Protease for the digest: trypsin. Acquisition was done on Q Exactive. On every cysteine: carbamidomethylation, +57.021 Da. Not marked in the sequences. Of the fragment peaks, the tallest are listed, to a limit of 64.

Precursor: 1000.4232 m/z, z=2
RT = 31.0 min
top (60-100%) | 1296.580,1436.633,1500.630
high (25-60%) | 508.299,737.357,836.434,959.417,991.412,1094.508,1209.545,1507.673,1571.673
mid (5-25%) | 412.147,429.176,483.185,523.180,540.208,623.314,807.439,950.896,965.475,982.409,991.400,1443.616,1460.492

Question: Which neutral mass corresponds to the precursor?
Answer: First m/z − 1.00728, then × 2: 1998.832 Da.

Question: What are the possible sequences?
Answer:
1. QDGQAGM[+15.9949]SDEEVNDFVSR (confidence 99%)

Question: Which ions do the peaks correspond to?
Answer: 508.30: y4; 623.31: y5; 737.36: y6; 836.43: y7; 965.48: y8; 1094.51: y9; 1209.55: y10; 1296.58: y11; 1443.62: y12; 1500.63: y13; 1571.67: y14; 429.18: b4; 1436.63: y13-CH4SO; 1507.67: y14-CH4SO; 412.15: b4-NH3; 483.19: b5-NH3; 540.21: b6-NH3; 991.41: precursor-H2O^2+

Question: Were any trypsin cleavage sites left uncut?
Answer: It has none.

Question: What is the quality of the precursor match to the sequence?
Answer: The calculated m/z equals 1000.4185; accordingly, the error equals +4.7 ppm.

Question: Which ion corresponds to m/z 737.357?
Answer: The ion y6 gives the peak at m/z 737.357; it corresponds to the last 6 residues (NDFVSR), charge 1+.

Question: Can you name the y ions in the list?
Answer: y4, y5, y6, y7, y8, y9, y10, y11, y12, y13 and y14.